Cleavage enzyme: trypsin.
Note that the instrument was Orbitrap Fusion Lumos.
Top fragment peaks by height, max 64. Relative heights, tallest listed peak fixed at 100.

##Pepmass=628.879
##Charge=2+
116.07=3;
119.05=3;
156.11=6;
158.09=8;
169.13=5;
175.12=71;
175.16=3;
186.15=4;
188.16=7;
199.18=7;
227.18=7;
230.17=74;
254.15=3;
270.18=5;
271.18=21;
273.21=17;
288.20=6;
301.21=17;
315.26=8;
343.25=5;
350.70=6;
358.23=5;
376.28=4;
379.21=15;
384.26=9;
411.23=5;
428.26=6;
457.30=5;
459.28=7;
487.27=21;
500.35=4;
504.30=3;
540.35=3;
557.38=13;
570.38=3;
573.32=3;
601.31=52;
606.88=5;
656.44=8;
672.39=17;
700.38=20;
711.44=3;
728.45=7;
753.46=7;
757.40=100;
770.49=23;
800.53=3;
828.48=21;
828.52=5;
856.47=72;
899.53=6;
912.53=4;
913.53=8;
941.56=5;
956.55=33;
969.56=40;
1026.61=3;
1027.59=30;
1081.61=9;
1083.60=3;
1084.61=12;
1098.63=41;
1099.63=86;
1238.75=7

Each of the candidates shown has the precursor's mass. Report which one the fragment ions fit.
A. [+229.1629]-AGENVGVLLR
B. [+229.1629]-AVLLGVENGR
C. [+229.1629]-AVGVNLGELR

Selected: A, [+229.1629]-AGENVGVLLR.

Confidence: 99%
Interpreted peaks:
  757.40 b6
  230.17 intact tag
  856.47 b7
  175.12 y1
  601.31 b4
  969.56 b8
  956.55 y9
  770.49 y7
  271.18 y2-NH3
  828.48 a7
  487.27 b3
  700.38 b5
  273.21 a1
  301.21 b1
  672.39 a5
  557.38 y5
  384.26 y3-NH3
  158.09 y1-NH3
  656.44 y6
  459.28 a3
  753.46 y7-NH3
  227.18 int LL
  199.18 int LL-CO
  288.20 y2
  899.53 y8
  941.56 a8
  270.18 int GVL
  358.23 b2
  500.35 y4
  573.32 a4
  540.35 y5-NH3